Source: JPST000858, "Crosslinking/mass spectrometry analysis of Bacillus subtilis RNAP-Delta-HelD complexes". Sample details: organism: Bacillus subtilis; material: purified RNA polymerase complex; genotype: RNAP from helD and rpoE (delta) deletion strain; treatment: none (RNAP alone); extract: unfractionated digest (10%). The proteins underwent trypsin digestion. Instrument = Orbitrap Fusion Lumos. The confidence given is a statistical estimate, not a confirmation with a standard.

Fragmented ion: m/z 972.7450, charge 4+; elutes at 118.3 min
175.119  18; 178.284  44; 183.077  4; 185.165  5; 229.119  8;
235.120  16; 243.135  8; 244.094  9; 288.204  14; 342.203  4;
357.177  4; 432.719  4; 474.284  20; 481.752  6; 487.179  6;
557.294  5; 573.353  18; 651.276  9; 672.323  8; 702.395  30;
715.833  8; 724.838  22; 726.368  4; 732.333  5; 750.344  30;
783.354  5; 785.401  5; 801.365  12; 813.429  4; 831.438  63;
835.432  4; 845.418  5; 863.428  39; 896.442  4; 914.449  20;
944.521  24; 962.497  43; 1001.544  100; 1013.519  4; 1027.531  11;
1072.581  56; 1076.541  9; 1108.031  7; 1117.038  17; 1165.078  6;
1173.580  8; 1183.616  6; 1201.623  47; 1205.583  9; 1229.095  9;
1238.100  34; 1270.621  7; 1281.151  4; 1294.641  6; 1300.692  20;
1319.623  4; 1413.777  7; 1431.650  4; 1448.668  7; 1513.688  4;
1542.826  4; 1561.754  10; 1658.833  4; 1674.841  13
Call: HPETGEVLVNENELIDEDKAIEIVEAGIEEVWIR, probability 50%; HPETGEVLVNENELIDEDKALEIVEAGIEEVWIR, probability 50%
Measured neutral mass: 3886.951 Da
Fragment ions for the first candidate:
175.119,y1
288.204,y2
474.284,y3
573.353,y4
702.395,y5
831.438,y6
944.521,y7
1001.544,y8
1072.581,y9
1201.623,y10
1300.692,y11
1413.777,y12
1542.826,y13
235.120,b2
651.276,b6
750.344,b7
863.428,b8
962.497,b9
481.752,b9++
1076.541,b10
1205.583,b11
1319.623,b12
1448.668,b13
724.838,b13++
1561.754,b14
1674.841,b15
1117.038,b20++
1173.580,b21++
1238.100,b22++
1294.641,b23++
813.429,y6-H2O
1183.616,y10-H2O
732.333,b7-H2O
845.418,b8-H2O
1431.650,b13-NH3
715.833,b13-H2O++
1108.031,b20-H2O++
1229.095,b22-H2O++
835.432,a8
229.119,internal EV
243.135,internal EL
244.094,internal NE
342.203,internal EVL
357.177,internal NEL
487.179,internal NENE